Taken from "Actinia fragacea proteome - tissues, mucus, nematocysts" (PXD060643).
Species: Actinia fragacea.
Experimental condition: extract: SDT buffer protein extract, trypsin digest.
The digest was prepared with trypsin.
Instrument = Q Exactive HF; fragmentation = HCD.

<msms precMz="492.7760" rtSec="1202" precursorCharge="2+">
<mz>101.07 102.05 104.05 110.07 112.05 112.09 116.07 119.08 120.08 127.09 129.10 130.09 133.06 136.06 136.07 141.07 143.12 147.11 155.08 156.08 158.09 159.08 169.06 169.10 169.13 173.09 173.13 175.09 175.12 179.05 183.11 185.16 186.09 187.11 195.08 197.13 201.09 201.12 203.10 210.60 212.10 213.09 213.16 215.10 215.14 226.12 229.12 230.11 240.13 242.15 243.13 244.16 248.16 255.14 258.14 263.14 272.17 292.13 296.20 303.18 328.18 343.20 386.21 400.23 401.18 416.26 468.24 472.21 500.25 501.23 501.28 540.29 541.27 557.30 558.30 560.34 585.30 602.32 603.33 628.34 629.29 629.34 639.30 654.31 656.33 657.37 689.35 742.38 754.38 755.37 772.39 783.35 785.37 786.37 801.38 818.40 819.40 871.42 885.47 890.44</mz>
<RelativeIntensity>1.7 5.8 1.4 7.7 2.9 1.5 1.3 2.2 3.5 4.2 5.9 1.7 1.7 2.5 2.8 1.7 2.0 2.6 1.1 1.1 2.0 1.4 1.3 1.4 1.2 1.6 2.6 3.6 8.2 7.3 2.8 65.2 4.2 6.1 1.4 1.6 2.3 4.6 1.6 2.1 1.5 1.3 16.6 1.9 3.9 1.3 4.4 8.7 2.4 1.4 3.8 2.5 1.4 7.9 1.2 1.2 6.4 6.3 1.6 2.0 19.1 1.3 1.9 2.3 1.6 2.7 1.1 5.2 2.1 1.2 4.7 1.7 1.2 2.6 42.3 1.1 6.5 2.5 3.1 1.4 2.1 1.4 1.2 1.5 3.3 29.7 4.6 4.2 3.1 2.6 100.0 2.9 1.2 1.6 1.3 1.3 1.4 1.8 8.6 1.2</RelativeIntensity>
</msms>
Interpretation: VIDVGTQPR
Match confidence: confident, 99%
Other candidates: none found
Formula: C42H73N13O14 | Mass error: -2.6 ppm | Share of listed intensity explained: 67% | Bonds covered: 8 of 8 | Source protein: Methanethiol oxidase (LOC116301526, A0A6P8IIG1) | Protein positions: 114-122 | Termini: one end was not made by the enzyme
Identified fragments: {"101.07": "imm. Q", "112.09": "imm. R-NH3", "141.07": "int. GT-H2O", "158.09": "y1-NH3", "159.08": "int. GT", "175.12": "y1", "185.16": "a2", "187.11": "int. DV-CO", "201.12": "int. ID-CO", "212.10": "int. TQ-H2O", "213.16": "b2", "215.10": "int. DV", "226.12": "int. QP", "229.12": "int. ID", "230.11": "int. TQ", "240.13": "int. VGT-H2O", "255.14": "y2-NH3", "258.14": "int. VGT", "272.17": "y2", "328.18": "b3", "400.23": "y3", "501.28": "y4", "540.29": "y5-H2O", "541.27": "y5-NH3", "558.30": "y5", "657.37": "y6", "754.38": "y7-H2O", "755.37": "y7-NH3", "772.39": "y7", "885.47": "y8"}